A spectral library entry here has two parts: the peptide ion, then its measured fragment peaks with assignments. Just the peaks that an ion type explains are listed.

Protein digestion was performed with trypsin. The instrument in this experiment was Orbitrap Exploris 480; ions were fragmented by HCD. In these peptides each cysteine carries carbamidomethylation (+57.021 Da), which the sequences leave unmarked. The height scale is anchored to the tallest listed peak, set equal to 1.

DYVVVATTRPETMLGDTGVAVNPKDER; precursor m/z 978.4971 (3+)
-----
1748.858	0.10 = b16
1576.811	0.09 = b14
1463.732	0.09 = b13
1357.672	0.31 = y13
1332.686	0.06 = b12
1315.679	0.25 = b25++
1300.646	0.09 = y12
1278.673	0.30 = y24++
1229.122	0.57 = y23++
1185.616	0.17 = y11
1179.590	0.48 = y22++
1171.091	0.07 = y22-NH3++
1144.079	0.11 = y21++
1084.572	0.27 = y10
1039.024	0.04 = b20++
1027.554	0.10 = y9
1005.533	0.25 = b9
1003.497	0.04 = b19++
987.523	0.05 = b9-H2O
964.980	0.06 = y18++
928.485	0.53 = y8
925.445	0.04 = b17++
857.449	0.32 = y7
758.375	0.28 = y6
650.829	0.04 = y12++
647.341	0.11 = b6
644.338	0.27 = y5
593.315	0.10 = y11++
576.304	0.20 = b5
542.795	0.10 = y10++
477.234	0.60 = b4
464.745	0.10 = y8++
419.189	0.06 = y3
379.692	0.05 = y6++
378.165	1.00 = b3
304.161	0.79 = y2
279.097	0.74 = b2
251.102	0.30 = a2
175.119	0.11 = y1
-----
Reliability: very strong, 99%

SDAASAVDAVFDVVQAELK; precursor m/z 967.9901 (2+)
-----
1590.840	0.12 = y15
1503.801	0.15 = y14
1432.768	0.42 = y13
1333.698	1.00 = y12
1316.675	0.04 = y12-NH3
1218.670	0.11 = y11
1147.635	0.32 = y10
1048.567	0.30 = y9
901.497	0.12 = y8
788.339	0.05 = b9
786.474	0.06 = y7
770.327	0.04 = b9-H2O
687.404	0.13 = y6
602.281	0.17 = b7
588.334	0.12 = y5
584.265	0.13 = b7-H2O
574.284	0.04 = a7
503.208	0.33 = b6
485.198	0.38 = b6-H2O
460.274	0.09 = y4
432.172	0.10 = b5
414.161	0.34 = b5-H2O
389.238	0.04 = y3
345.139	0.20 = b4
327.128	0.06 = b4-H2O
317.146	0.04 = a4
274.103	0.36 = b3
260.196	0.06 = y2
230.114	0.04 = AAS internal
212.103	0.04 = AAS-H2O internal
203.066	0.07 = b2
159.076	0.05 = AS internal
147.112	0.05 = y1
120.080	0.04 = immonium F
-----
Reliability: very strong, 99%

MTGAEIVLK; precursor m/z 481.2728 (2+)
-----
830.497	0.63 = y8
729.450	0.74 = y7
672.426	0.06 = y6
601.396	0.06 = y5
472.348	0.05 = y4
371.191	0.11 = GAEI internal
359.266	0.09 = y3
260.197	0.11 = y2
258.110	0.05 = GAE internal
233.095	0.24 = b2
205.100	0.44 = a2
147.113	0.26 = y1
130.086	0.11 = y1-NH3
129.102	0.27 = y1-H2O
104.053	1.00 = immonium M
102.055	0.09 = immonium E
-----
Reliability: very strong, 99%